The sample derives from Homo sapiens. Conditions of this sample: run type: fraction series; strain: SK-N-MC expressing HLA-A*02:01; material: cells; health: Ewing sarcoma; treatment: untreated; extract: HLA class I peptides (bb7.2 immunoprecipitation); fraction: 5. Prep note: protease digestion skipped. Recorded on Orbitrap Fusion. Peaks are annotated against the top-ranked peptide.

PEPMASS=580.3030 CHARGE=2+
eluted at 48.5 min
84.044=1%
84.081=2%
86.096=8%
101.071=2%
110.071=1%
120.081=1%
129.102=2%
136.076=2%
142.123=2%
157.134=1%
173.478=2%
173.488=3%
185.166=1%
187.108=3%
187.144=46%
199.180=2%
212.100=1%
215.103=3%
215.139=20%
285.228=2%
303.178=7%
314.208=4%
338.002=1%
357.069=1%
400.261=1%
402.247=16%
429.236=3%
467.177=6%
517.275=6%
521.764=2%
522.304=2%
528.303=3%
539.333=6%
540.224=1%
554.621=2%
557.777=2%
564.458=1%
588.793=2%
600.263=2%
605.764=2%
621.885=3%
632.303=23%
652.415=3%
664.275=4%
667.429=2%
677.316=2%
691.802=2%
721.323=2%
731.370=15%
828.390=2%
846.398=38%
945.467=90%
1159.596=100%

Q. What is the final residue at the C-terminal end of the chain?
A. It is valine (V).

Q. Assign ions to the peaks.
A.
ion	m/z
y3 +QRV	402.25
y4 +D	517.28
y5 +D	632.30
y6 +V	731.37
y7 +D	846.40
y8 +V	945.47
b2 +TI	215.14
b3 +V	314.21
b4 +D	429.24
b5 +V	528.30
b9(2+)	521.76
y7-H2O	828.39
a2	187.14
precursor	1159.60
int(VD-CO)	187.11
int(VD)	215.10
Imm-Q-NH3	84.04
Imm-L/I	86.10
Imm-Q	101.07

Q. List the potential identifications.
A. TIVDVDDQRV (99%)

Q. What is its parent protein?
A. Lethal(3)malignant brain tumor-like protein 4 (L3MBTL4, Q8NA19), residues 317 to 326.

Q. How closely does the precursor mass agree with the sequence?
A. Theoretical m/z 580.3013; mass error +2.9 ppm.

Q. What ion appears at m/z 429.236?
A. The identity of the m/z 429.236 peak is b4: the first 4 residues (TIVD), charge 1+.

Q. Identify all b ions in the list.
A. b2, b3, b4, b5 and b9.